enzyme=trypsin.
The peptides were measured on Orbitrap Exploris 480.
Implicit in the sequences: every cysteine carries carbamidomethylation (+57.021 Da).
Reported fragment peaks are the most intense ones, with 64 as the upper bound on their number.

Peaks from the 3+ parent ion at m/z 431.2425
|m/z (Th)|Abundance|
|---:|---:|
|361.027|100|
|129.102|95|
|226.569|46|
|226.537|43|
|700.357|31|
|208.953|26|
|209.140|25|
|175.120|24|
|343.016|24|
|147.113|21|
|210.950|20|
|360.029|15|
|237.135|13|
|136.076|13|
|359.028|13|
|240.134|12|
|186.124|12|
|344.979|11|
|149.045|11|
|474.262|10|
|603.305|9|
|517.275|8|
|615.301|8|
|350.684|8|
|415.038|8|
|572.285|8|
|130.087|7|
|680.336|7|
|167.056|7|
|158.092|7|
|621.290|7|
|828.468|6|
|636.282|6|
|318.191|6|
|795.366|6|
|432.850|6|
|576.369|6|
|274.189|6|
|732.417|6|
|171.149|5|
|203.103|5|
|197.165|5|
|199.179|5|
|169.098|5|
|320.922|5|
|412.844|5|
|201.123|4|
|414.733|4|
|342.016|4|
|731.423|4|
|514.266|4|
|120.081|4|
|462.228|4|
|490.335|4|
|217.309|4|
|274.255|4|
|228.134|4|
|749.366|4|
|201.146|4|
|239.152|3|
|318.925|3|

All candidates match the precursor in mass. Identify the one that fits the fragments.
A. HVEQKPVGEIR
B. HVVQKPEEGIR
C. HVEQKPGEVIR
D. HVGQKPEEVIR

B (HVVQKPEEGIR). The number of matched b and y ions is 3 for A, 8 for B, 2 for C and 2 for D.

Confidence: high, 99%
Fragment matches: {"158.092": "y1-17", "175.120": "y1", "209.140": "a2", "237.135": "b2", "318.191": "b3-18", "350.684": "y6^2+", "414.733": "y7^2+", "474.262": "y4", "603.305": "y5", "700.357": "y6", "828.468": "y7"}